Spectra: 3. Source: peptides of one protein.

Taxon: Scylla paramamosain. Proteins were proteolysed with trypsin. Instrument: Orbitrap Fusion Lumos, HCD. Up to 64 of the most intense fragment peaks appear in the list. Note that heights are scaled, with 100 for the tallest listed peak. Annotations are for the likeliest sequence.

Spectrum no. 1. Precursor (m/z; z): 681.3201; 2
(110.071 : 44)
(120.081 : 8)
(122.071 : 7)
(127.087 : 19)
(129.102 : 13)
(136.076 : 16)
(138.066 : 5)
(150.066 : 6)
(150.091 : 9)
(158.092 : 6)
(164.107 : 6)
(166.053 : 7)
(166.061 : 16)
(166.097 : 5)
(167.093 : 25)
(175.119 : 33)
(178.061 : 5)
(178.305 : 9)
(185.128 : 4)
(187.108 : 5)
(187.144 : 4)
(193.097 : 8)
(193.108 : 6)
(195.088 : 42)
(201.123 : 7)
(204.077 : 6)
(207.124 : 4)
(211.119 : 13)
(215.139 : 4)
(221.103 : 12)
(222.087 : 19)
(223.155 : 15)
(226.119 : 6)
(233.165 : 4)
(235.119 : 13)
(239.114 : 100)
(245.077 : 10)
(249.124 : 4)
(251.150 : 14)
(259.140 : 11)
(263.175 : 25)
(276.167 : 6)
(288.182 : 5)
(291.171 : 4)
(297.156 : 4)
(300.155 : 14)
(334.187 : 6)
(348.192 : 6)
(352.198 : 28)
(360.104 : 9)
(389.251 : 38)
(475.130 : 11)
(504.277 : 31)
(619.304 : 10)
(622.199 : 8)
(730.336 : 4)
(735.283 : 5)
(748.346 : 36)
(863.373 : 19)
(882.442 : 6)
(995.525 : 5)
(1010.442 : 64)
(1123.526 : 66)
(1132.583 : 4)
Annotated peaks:
110.071 → Imm-H
120.081 → Imm-F
158.092 → y1-17
175.119 → y1
187.144 → internal IT-28
211.119 → a2
215.139 → internal IT
221.103 → b2-18
223.155 → internal HL-28
239.114 → b2
245.077 → internal DE
251.150 → internal HL
259.140 → y2-17
276.167 → y2
334.187 → b3-18
352.198 → b3
360.104 → internal DED
389.251 → y3
475.130 → internal DEDD
504.277 → y4
619.304 → y5
730.336 → y6-18
748.346 → y6
863.373 → y7
1010.442 → y8
1123.526 → y9
Best hit: THLFDEDDITR (firm)

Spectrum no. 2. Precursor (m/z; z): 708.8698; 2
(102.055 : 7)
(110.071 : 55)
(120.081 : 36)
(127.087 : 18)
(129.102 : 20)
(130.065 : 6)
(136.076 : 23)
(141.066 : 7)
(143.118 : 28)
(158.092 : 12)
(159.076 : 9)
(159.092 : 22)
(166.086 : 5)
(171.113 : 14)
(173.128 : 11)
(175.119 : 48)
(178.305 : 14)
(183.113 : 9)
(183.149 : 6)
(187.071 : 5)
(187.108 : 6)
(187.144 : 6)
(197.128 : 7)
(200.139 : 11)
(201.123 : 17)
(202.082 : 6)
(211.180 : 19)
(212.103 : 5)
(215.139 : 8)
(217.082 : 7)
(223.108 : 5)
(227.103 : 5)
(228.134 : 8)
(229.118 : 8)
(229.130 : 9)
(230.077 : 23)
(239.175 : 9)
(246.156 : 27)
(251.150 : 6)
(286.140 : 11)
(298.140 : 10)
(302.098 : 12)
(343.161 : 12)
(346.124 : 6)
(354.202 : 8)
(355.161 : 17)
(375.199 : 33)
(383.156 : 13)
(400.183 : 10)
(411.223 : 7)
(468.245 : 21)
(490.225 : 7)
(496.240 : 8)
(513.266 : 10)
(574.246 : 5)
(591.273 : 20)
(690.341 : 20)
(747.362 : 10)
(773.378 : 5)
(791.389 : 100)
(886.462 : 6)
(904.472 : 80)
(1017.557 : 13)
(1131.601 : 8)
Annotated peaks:
102.055 → Imm-E
143.118 → a2
158.092 → y1-17
171.113 → b2
173.128 → internal TV-28
175.119 → y1
183.113 → internal TV-18
187.144 → internal IT-28
197.128 → internal IT-18
200.139 → internal NL-28
201.123 → internal TV
202.082 → internal DN-28
215.139 → internal IT
217.082 → internal TD
228.134 → internal NL
229.118 → internal LD
229.130 → y2-17
230.077 → internal DN
246.156 → y2
286.140 → b3
343.161 → internal LDN
346.124 → internal TDE
375.199 → y3
383.156 → b4-17
400.183 → b4
490.225 → y4
496.240 → b5-17
513.266 → b5
574.246 → y5-17
591.273 → y5
690.341 → y6
773.378 → y7-18
791.389 → y7
886.462 → y8-18
904.472 → y8
1017.557 → y9
1131.601 → y10
Best hit: GLDNLITVTDEAR (firm)

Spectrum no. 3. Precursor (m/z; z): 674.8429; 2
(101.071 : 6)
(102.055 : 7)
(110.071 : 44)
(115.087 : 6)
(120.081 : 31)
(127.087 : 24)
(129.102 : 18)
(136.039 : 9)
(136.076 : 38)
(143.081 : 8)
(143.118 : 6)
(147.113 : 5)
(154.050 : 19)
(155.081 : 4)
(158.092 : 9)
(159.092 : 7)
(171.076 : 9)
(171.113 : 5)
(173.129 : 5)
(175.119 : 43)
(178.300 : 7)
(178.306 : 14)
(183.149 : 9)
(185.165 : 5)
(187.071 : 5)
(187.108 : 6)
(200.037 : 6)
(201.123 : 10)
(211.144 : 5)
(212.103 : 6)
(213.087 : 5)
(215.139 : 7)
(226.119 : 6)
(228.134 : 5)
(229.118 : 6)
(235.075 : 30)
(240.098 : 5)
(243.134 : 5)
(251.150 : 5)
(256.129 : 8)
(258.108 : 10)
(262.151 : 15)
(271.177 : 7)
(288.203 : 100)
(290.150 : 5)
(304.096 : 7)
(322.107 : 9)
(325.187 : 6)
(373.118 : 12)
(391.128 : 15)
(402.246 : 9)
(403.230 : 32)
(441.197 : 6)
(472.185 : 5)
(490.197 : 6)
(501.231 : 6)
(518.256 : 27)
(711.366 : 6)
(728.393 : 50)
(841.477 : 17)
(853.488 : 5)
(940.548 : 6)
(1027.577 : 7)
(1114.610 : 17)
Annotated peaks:
158.092 → y1-17
171.076 → b2-64
175.119 → y1
183.149 → internal IP-28
187.108 → internal SV
201.123 → internal IN[Deamidated]-28
211.144 → internal IP
229.118 → internal IN[Deamidated]
235.075 → b2
258.108 → b3-64
271.177 → y2-17
288.203 → y2
304.096 → b3-18
322.107 → b3
391.128 → b4-18
403.230 → y3
441.197 → internal PIN[Deamidated]D
490.197 → b5-18
501.231 → y4-17
518.256 → y4
711.366 → y6-17
728.393 → y6
841.477 → y7
940.548 → y8
1027.577 → y9
1114.610 → y10
Best hit: SM[Oxidation]SSVIPIN[Deamidated]DIR (firm)

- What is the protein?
  Class II aldolase/adducin N-terminal domain-containing protein (O3P69_017612, A0AAW0TXE0).

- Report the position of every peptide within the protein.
  SMSSVIPINDIR (110-121), GLDNLITVTDEAR (325-337), THLFDEDDITR (420-430).

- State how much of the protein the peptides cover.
  4%, that is 36 of 898 residues.